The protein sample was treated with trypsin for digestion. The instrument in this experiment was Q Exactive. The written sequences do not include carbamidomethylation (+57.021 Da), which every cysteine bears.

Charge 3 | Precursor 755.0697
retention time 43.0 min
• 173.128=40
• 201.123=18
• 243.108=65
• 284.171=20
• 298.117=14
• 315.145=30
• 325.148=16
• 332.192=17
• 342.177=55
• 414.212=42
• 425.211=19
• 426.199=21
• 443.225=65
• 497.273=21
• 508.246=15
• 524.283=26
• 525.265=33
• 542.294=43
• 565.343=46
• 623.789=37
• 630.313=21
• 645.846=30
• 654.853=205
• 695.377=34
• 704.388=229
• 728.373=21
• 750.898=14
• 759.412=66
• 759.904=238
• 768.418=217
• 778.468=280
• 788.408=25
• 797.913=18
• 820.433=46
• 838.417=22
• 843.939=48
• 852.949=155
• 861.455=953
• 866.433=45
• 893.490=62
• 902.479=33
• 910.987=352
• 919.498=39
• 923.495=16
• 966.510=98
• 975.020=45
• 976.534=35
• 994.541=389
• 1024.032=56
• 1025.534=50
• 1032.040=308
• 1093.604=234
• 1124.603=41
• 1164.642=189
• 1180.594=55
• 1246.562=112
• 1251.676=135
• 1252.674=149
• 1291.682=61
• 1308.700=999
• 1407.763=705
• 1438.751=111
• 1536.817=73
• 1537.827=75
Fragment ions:
- y(2)+, 284.17
- y(5)+, 565.34
- y(7)+, 778.47
- y(8)+, 893.49
- y(9)+, 994.54
- y(10)+, 1093.60
- y(11)+, 1164.64
- y(12)+, 1251.68
- y(13)+, 1308.70
- y(13)++, 654.85
- y(14)+, 1407.76
- y(14)++, 704.39
- y(15)++, 768.42
- y(16)++, 861.46
- y(17)++, 910.99
- y(18)++, 975.02
- y(19)++, 1032.04
- b(2)+, 201.12
- b(4)+, 443.23
- b(5)+, 542.29
- b(6)+, 728.37
- y(9)-H2O+, 976.53
- y(13)-NH3+, 1291.68
- y(13)-H2O++, 645.85
- y(14)-H2O++, 695.38
- y(15)-H2O++, 759.41
- y(15)-NH3++, 759.90
- y(16)-NH3++, 852.95
- y(17)-NH3++, 902.48
- y(18)-NH3++, 966.51
- b(4)-H2O+, 425.21
- b(4)-NH3+, 426.20
- b(5)-H2O+, 524.28
- b(5)-NH3+, 525.27
- b(7)-H2O+, 838.42
- a(2)+, 173.13
- int NQ, 243.11
- int WQ, 315.15
- int VNQ, 342.18
- int QVW, 414.21
- y(12)+ M+1, 1252.67
Interpretation: TVNQVWQVGSAVTDGRPAIHK
Reliability: very strong, 99%
Formula: C99H159N31O30
Calculated mass: 2262.1869 Da
Precursor error: +0.2 ppm
Explained intensity: 88%
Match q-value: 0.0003
Measured neutral mass: 2262.187 Da